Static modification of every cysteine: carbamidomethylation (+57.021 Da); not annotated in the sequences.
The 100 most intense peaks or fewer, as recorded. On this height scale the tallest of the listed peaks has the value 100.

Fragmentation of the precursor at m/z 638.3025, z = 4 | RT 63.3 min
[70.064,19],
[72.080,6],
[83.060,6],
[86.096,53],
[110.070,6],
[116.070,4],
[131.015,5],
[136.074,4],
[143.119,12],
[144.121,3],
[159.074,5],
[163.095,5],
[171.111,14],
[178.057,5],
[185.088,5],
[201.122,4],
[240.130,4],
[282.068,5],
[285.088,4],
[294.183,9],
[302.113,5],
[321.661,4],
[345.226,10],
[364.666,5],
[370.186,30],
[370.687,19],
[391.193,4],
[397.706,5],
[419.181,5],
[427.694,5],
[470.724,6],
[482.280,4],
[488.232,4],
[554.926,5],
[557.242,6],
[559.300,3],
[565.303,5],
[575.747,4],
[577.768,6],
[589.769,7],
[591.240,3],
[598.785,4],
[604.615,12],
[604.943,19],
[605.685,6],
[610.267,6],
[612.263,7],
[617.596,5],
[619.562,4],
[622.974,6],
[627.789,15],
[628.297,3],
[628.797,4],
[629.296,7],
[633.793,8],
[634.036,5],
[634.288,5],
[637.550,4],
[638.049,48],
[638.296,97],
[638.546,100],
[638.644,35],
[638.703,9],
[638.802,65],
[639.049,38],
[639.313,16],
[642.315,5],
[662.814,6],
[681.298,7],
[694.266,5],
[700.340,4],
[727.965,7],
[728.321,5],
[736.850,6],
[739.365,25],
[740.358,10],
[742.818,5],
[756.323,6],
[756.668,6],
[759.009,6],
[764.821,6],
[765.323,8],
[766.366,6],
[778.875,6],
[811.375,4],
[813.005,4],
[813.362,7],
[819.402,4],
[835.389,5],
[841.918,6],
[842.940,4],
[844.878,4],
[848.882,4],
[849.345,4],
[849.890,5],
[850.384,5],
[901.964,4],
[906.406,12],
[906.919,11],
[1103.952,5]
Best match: LGLSGTELSAQTVTYHDPCHLGR + a calcium ion in place of two protons (+37.947 Da) (site open) (40%)
Precursor neutral mass: 2549.181 Da
Peak labels: 345.226 y3, 482.280 y4, 642.315 y5, 321.661 y5(2+), 739.365 y6, 370.186 y6(2+), 427.694 y7(2+), 577.768 y9(2+), 756.323 y20(3+), 171.111 b2, 848.882 b16(2+), 906.406 b17(2+), 419.181 y7-NH3(2+), 143.119 a2, 633.793 prec-H2O(4+), 634.036 prec-NH3(4+), 638.296 prec(4+), 70.064 imm P, 72.080 imm V, 86.096 imm L/I, 110.070 imm H, 136.074 imm Y, 144.121 a2 iso1, 370.687 y6(2+) iso1, 634.288 prec-NH3(4+) iso1, 638.546 prec(4+) iso1, 638.802 prec(4+) iso2, 639.049 prec(4+) iso3

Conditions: Organism(s): Haloferax mediterranei ATCC 33500. Experimental condition: strain: R-4 (ATCC 33500); material: membrane fraction (detergent micelles); genotype: wild type; treatment: anaerobic with 50 mM nitrate (denitrifying); time: 6 days anaerobic incubation; medium: 20% salt water with 0.5% yeast extract; extract: Triton X-100 solubilised membrane proteins; method: reversed-phase peptide LC, positive ESI QTOF, Auto MS/MS. The digesting enzyme was trypsin. The fragmentation method was CID.